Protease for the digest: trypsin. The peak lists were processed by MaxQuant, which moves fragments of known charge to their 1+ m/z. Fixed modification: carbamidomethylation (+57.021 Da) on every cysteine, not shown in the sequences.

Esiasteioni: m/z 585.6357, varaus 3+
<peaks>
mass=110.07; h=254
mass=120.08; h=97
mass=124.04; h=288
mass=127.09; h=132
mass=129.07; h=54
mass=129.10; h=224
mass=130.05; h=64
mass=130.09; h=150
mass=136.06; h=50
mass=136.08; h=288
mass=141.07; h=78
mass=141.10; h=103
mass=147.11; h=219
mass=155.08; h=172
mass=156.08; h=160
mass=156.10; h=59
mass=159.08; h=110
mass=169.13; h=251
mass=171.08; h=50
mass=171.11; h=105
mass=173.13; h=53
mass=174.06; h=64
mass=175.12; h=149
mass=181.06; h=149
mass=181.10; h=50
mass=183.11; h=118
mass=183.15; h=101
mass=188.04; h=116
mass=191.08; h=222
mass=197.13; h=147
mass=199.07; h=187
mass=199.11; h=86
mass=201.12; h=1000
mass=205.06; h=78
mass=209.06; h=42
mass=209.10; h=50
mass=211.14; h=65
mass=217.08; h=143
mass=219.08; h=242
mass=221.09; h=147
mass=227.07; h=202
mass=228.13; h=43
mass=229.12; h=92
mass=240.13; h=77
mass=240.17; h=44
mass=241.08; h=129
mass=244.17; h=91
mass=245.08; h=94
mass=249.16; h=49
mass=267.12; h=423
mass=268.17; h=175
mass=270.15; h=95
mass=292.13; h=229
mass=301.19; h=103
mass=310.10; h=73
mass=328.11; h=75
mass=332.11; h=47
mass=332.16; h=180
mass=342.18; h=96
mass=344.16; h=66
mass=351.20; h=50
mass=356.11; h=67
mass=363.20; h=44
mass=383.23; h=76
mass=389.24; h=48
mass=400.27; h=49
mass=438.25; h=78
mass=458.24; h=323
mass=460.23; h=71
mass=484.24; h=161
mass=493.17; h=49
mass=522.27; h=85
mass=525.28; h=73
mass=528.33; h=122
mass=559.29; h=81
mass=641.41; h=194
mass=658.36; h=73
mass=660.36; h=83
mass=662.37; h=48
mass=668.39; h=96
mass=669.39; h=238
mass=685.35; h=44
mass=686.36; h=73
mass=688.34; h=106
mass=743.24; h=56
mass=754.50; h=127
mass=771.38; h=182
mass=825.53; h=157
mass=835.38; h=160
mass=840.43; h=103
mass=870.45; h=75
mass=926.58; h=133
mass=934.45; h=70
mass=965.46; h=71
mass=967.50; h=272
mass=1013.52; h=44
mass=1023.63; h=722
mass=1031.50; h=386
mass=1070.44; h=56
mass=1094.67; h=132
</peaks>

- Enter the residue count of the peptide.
  The peptide is 16 residues long.

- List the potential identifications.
  1. EDEESAAPTALLQRPK	0.99

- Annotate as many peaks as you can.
  147.11 = y1+; 244.17 = y2+; 400.27 = y3+; 528.33 = y4+; 641.41 = y5+; 754.50 = y6+; 825.53 = y7+; 926.58 = y8+; 1023.63 = y9+; 1094.67 = y10+; 245.08 = b2+; 129.10 = y1-H2O+; 130.09 = y1-NH3+; 227.07 = b2-H2O+; 356.11 = b3-H2O+; 217.08 = a2+